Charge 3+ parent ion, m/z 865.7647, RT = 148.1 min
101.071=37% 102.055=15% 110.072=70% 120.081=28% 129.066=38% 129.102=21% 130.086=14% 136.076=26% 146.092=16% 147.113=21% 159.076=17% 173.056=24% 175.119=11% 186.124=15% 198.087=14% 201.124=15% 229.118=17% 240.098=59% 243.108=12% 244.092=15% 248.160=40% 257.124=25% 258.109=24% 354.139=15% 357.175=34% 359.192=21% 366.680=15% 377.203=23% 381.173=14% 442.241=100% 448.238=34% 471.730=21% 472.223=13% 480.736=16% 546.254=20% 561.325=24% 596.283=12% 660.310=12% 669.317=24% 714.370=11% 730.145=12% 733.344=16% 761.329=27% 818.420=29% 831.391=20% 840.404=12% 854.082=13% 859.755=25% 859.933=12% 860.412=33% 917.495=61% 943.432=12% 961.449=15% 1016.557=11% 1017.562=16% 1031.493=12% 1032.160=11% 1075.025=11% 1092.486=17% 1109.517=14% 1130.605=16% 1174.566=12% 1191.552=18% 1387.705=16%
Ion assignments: immonium H at 110.07 | y8 at 917.50 | b2-NH3 at 240.10 | y2 at 248.16 | a1 at 101.07 | int VEQ at 357.18 | y4 at 448.24 | y7 at 818.42 | b6-NH3 at 761.33 | b2 at 257.12 | precursor-H2O^3+ at 859.76 | y5 at 561.33 | int EQ at 258.11 | b11^2+ at 669.32 | y3 at 377.20 | y1 at 147.11 | y3-H2O at 359.19 | y1-H2O at 129.10 | b9-H2O^2+ at 546.25 | b14-NH3^2+ at 831.39 | b10-NH3 at 1191.55 | b9-NH3 at 1092.49 | int VE at 229.12 | b12^2+ at 733.34 | y12 at 1387.71 | y10 at 1130.61 | b8-H2O^2+ at 480.74 | int VT at 201.12 | immonium E at 102.06 | b8-NH3 at 961.45 | b6-NH3^2+ at 381.17 | b9 at 1109.52 | y1-NH3 at 130.09 | y15^2+ at 859.93 | b20^2+ at 1174.57 | b11-H2O^2+ at 660.31 | int QN at 243.11 | b10-NH3^2+ at 596.28 | y9 at 1016.56
Peptide: QQQQQHVTMVEQNVVEQIAETK [0.99]
Precursor mass error: -1.4 ppm
Matched intensity: 64%
Bonds covered: 14 of 21
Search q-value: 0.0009
Organism: Brugia malayi
Neutral mass: 2594.272 Da
Specificity: one end was not made by the enzyme
Residues the ladder does not order: Q3-V7, T8-M9, E16-Q17

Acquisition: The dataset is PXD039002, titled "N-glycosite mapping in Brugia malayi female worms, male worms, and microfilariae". The sample analysed here came from Brugia malayi. Experimental condition: material: whole worms; time: adult male; treatment: PNGase F deglycosylation in 18O water; extract: total tryptic peptides (no enrichment). Cleaved with trypsin. Measurements were performed with Q Exactive as the instrument.